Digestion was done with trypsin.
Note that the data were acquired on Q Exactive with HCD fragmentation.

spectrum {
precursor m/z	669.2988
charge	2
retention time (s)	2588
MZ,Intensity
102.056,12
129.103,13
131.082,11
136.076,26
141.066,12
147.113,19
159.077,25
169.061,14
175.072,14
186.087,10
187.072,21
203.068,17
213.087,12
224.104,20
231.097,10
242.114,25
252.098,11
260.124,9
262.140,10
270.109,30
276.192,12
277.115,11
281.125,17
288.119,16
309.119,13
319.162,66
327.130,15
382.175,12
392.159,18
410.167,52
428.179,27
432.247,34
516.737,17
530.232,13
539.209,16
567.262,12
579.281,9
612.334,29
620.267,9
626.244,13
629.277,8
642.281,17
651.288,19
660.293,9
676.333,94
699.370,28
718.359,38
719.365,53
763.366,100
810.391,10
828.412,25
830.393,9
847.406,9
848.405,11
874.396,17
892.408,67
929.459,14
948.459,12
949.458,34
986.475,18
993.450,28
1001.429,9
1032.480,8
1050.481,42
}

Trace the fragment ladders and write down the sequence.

At charge 2+, a precursor m/z of 669.2988 gives a neutral mass of 1336.583 Da.

y ladder, read from the C-terminal end, beginning with water plus a proton (19.018):
y1 147.113: +128.095 = K
y2 262.140: +115.027 = D
y3 319.162: +57.022 = G
y4 432.247: +113.085 = L/I
y5 579.281: +147.034 = M(+15.99)
y6 676.333: +97.052 = P
y7 763.366: +87.033 = S
y8 892.408: +129.042 = E
y9 993.450: +101.042 = T
y10 1050.481: +57.031 = G
What is left from the last y ion to MH+: 287.11 = a gap (could be T + W, in either order)

Reading the b ions from the N-terminus, with a proton (1.007) as the start:
b? 187.072: +186.065 = a gap (could be W, or A + D, or E + G, in either order)
b? 288.119: +101.047 = T

Combined: [186.065]TGTESPM(+15.99)LGDK. These steps give only the mass of each gap. I and L are not distinguished.

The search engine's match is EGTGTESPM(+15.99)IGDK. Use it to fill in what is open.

186.065: EG, 186.064 by calculation
The peptide's calculated mass is 1336.582 Da.

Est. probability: 0.99
Assigned peaks: y7 (763.366), y6 (676.333), y8 (892.408), y3 (319.162), y10 (1050.481), y4 (432.247), b3-H2O (270.109), y6-CH4SO (612.334), y7-CH4SO (699.370), y9 (993.450), b5-H2O (428.179), y8-CH4SO (828.412), a2 (159.077), b2 (187.072), y1 (147.113), y10-CH4SO (986.475), y8-H2O (874.396), y10-H2O²⁺ (516.737), b3 (288.119), b4-H2O (327.130), b2-H2O (169.061), y9-CH4SO (929.459), internal PM(+15.99)IGD (530.232), y1-H2O (129.103), a1 (102.056), y11-H2O²⁺ (567.262), internal TE-H2O (213.087), y2 (262.140), internal TE (231.097), a3 (260.124), y5 (579.281), b10-H2O (1001.429), prec-H2O²⁺ (660.293)